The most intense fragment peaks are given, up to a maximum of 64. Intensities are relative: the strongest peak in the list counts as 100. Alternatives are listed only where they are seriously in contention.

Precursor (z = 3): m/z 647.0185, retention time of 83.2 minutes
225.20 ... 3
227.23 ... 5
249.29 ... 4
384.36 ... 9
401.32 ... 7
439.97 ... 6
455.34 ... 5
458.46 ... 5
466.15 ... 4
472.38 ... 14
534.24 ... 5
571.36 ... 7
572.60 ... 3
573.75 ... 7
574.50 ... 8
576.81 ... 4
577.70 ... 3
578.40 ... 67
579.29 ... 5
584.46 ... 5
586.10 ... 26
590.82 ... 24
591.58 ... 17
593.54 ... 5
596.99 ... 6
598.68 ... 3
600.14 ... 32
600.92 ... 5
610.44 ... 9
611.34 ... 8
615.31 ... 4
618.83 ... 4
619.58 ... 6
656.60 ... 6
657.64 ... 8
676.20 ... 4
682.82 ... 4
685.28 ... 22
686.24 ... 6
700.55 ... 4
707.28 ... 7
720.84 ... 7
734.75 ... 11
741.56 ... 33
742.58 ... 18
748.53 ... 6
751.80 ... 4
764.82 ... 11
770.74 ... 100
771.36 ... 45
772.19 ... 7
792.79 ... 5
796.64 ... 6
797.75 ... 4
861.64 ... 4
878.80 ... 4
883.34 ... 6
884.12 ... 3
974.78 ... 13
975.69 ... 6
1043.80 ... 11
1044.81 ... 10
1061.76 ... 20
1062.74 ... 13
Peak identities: 741.56 -> y7, 600.14 -> b10 2+, 590.82 -> b10-H2O 2+, 685.28 -> b12 2+, 1061.76 -> b9, 742.58 -> y7 13C, 472.38 -> y4, 974.78 -> b8, 1062.74 -> b9 13C, 734.75 -> b13 2+, 1043.80 -> b9-H2O, 384.36 -> y3-NH3, 610.44 -> y6-H2O, 571.36 -> y5, 401.32 -> y3, 748.53 -> b6, 975.69 -> b8 13C, 619.58 -> b5, 439.97 -> y8 2+, 656.60 -> b11 2+, 455.34 -> y4-NH3, 861.64 -> b7
Best candidate: FVSREELLSHLGVAPER - 0.99
Molecular formula: C86H139N25O26
Calculated monoisotopic mass: 1938.0323 Da
Precursor mass error: +0.7 ppm
Intensity explained: 38%
Bonds covered: 10 of 16
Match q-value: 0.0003
Neutral mass: 1938.034 Da
Residues the ladder does not order: F1-E5, P15-R17

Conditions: The sample was sourced from Haloferax volcanii. The study maps the protein-protein interaction network of archaeal translation initiation factors and RNA polymerase subunits in Haloferax volcanii. N-terminally His6-tagged baits were overproduced in deletion or wild-type strains, affinity isolated under high salt, and co-isolated proteins identified by LC-MS/MS, with DHFR-overproducing and empty-vector strains as negative controls, in three biological replicates. Conditions of this sample: material: cytoplasmic extract, nickel affinity eluate; extract: His6-tag co-affinity isolation, tryptic digest. Proteolysis was carried out with trypsin. These are CID spectra acquired on LTQ Orbitrap Velos. Fragment m/z values are accurate only to about 0.5.